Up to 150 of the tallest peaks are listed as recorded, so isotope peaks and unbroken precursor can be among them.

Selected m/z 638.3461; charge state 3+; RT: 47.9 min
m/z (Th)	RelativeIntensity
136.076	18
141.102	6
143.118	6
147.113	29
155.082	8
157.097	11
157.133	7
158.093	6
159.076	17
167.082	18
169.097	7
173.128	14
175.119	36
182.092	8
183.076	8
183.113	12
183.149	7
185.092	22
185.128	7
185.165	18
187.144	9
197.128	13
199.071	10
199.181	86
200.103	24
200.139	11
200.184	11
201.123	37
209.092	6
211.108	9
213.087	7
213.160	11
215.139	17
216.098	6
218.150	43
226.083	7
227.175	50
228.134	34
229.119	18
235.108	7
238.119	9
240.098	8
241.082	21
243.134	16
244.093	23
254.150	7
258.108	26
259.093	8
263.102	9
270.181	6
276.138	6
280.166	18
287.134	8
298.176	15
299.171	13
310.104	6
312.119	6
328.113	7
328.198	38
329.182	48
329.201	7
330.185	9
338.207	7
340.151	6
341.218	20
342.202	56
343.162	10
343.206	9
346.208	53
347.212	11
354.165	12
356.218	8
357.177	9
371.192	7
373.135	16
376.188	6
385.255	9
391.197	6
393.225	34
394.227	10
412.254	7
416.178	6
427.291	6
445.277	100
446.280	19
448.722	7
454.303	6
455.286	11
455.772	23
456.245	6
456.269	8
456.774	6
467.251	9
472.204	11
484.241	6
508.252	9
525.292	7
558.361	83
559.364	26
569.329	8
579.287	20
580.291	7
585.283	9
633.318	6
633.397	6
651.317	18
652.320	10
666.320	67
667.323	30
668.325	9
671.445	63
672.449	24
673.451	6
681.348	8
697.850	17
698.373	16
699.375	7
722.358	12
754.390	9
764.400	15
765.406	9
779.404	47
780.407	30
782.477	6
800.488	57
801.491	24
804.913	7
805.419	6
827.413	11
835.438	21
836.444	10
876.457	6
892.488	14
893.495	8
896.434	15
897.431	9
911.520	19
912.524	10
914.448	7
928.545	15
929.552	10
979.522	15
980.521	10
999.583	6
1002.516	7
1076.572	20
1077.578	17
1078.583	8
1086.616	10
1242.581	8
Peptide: LLDLNEESAQELLVQAK (prob. 99%)
Modifications: none
Theoretical neutral mass: 1912.0153 Da
Mass error: +0.6 ppm
Matched intensity: 62%
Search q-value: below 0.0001
Species: Aliivibrio salmonicida
Observed mass: 1912.016 Da
Order taken from the database: none
Ion assignments: {"147.113": "y1", "159.076": "int SA", "185.165": "int LV-CO", "199.181": "a2", "200.103": "int AQ", "200.139": "y2-H2O", "200.184": "a2 M+1", "201.123": "y2-NH3", "213.160": "int LV", "215.139": "int EL-CO", "216.098": "int NE-CO", "218.150": "y2", "226.083": "int NE-H2O", "227.175": "b2", "228.134": "int LN", "229.119": "int LD", "240.098": "int QE-H2O", "241.082": "int EE-H2O", "243.134": "int EL", "244.093": "int NE", "258.108": "int QE", "259.093": "int EE", "287.134": "int SAQ", "299.171": "int VQA", "328.198": "y3-H2O", "329.182": "y3-NH3", "329.201": "y3-H2O M+1", "330.185": "y3-NH3 M+1", "338.207": "int ELL-H2O", "341.218": "int LVQ", "342.202": "b3", "343.162": "int DLN", "343.206": "b3 M+1", "346.208": "y3", "347.212": "y3 M+1", "356.218": "int ELL", "357.177": "int LNE", "371.192": "int QEL", "373.135": "int NEE", "412.254": "int LVQA", "416.178": "int ESAQ", "427.291": "a4", "445.277": "y4", "446.280": "y4 M+1", "454.303": "int LLVQ", "455.286": "b4", "455.772": "y8-H2O^2+", "456.245": "int LDLN", "456.269": "y8-H2O^2+ M+1", "456.774": "y8-H2O^2+ M+2", "472.204": "int DLNE", "558.361": "y5", "559.364": "y5 M+1", "569.329": "b5", "671.445": "y6", "672.449": "y6 M+1", "673.451": "y6 M+2", "681.348": "b6-NH3", "698.373": "b6", "699.375": "b6 M+1", "782.477": "y7-H2O", "800.488": "y7", "801.491": "y7 M+1", "827.413": "b7", "896.434": "b8-H2O", "897.431": "b8-H2O M+1", "911.520": "y8-NH3", "912.524": "y8-NH3 M+1", "914.448": "b8", "928.545": "y8", "929.552": "y8 M+1", "999.583": "y9", "1086.616": "y10", "1242.581": "b11"}
Further peaks fit a co-eluting peptide: M(ox)KDFLIAPSILSADFAR [z=3] - y1 175.119, b2 276.138, y3 393.225, y4 508.252, y5 579.287, b5 651.317, y6 666.320, b6 764.400, y7 779.404, b7 835.438, y8 892.488, y9 979.522, y10 1076.572

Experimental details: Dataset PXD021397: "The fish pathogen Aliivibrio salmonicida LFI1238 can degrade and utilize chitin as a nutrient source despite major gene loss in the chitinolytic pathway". The biological material was derived from Aliivibrio salmonicida LFI1238. Sample details: strain: LFI1238; medium: minimal medium with 1% beta-chitin as sole carbon source; time: mid-exponential phase. Proteolysis: trypsin. Which instrument and fragmentation? Q Exactive and HCD.